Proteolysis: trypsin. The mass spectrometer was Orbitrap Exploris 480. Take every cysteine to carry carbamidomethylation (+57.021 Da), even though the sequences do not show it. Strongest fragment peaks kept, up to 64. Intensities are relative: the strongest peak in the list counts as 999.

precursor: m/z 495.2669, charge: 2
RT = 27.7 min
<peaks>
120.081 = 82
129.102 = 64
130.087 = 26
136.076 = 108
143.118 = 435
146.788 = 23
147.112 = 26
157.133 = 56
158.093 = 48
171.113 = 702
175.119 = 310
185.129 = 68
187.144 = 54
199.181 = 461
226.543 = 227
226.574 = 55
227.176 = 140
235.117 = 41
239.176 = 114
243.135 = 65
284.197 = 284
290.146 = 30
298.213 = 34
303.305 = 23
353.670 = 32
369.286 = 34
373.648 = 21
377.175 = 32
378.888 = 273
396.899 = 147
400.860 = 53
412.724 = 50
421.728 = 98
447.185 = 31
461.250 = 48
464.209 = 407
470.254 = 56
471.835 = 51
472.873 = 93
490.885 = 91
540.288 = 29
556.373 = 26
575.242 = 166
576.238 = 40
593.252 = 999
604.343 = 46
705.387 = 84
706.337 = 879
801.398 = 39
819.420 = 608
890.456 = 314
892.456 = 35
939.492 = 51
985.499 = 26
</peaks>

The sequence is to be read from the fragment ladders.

Taking the precursor at m/z 495.2669 with its charge of 2+, we get a neutral mass of 988.519 Da.

Beginning at water plus a proton (19.018), read the y ions from the C-terminus:
y1 175.119: +156.101 = R
y2 290.146: +115.027 = D
y3 377.175: +87.029 = S
y4 464.209: +87.034 = S
y5 593.252: +129.043 = E
y6 706.337: +113.085 = L/I
y7 819.420: +113.083 = L/I
y8 890.456: +71.036 = A
Last y ion to whole peptide (MH+): 99.07 = V

b series read N-terminus first; origin at a proton (1.007):
b2 171.113: +170.106 = a gap that may be A + V, or G + L/I (this step gives no order)
b3 284.197: +113.084 = L/I

The spectrum is assigned to VALIESSDR, calculated mass 988.519 Da. These steps cannot tell L from I.

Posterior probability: 99%
Fragment ions: 175.119 [y1]; 290.146 [y2]; 377.175 [y3]; 464.209 [y4]; 593.252 [y5]; 706.337 [y6]; 353.670 [y6++]; 819.420 [y7]; 890.456 [y8]; 171.113 [b2]; 284.197 [b3]; 158.093 [y1-NH3]; 447.185 [y4-NH3]; 575.242 [y5-H2O]; 143.118 [a2]; 157.133 [AL-CO internal]; 185.129 [AL internal]; 199.181 [LI-CO internal]; 227.176 [LI internal]; 243.135 [IE internal]; 298.213 [ALI internal]